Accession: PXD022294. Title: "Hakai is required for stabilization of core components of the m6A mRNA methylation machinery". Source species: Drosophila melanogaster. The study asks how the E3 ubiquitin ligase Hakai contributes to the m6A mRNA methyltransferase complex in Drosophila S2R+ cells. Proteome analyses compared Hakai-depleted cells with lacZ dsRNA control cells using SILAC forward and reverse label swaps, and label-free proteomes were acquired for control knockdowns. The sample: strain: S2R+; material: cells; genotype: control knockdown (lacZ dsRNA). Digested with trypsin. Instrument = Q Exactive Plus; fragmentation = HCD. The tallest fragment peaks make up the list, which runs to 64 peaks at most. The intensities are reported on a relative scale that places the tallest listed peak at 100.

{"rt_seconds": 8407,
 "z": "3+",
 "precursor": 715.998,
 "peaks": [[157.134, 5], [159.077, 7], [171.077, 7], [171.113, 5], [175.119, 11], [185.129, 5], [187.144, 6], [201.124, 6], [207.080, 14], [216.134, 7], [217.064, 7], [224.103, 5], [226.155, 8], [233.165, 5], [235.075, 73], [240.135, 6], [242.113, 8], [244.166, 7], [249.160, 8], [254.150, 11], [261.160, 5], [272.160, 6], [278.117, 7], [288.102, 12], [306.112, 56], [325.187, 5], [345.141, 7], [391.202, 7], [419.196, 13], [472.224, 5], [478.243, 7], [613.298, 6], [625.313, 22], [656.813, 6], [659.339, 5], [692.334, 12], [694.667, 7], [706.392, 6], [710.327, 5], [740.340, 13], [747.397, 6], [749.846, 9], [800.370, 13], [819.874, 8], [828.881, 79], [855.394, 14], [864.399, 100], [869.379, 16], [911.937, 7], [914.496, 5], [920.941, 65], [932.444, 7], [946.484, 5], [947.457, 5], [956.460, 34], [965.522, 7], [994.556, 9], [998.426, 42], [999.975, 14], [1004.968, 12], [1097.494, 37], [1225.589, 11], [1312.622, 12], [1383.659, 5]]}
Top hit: M[Oxidation]SALAGTDASKVEEDFTMAR (prob. 99%)
Mods: oxidation on M1; Calculated monoisotopic mass: 2144.9718 Da; Backbone bonds with an ion: 17 of 19; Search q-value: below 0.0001; Protein's organism: Drosophila melanogaster; Precursor neutral mass: 2144.972 Da
Ion assignments: internal AL-CO 157.134, internal SA 159.077, b2-CH4SO 171.077, y1 175.119, internal AL 185.129, a2 207.080, internal SK 216.134, b2-H2O 217.064, b2 235.075, b3-CH4SO 242.113, internal SAL-H2O 254.150, internal SAL 272.160, a3 278.117, b3-H2O 288.102, b3 306.112, internal AGTD 345.141, a4 391.202, b4 419.196, b5-H2O 472.224, y4 478.243, y10++ 613.298, y5 625.313, y11++ 656.813, y12++ 692.334, p-CH4SO+++ 694.667, p-NH3+++ 710.327, y6 740.340, y13++ 749.846, y14++ 800.370, y15-H2O++ 819.874, y15++ 828.881, y16-H2O++ 855.394, y16++ 864.399, y7 869.379, y17-H2O++ 911.937, y17++ 920.941, y18-H2O++ 947.457, y18++ 956.460, y8 998.426, y19++ 999.975, y9 1097.494, y10 1225.589, y11 1312.622, y12 1383.659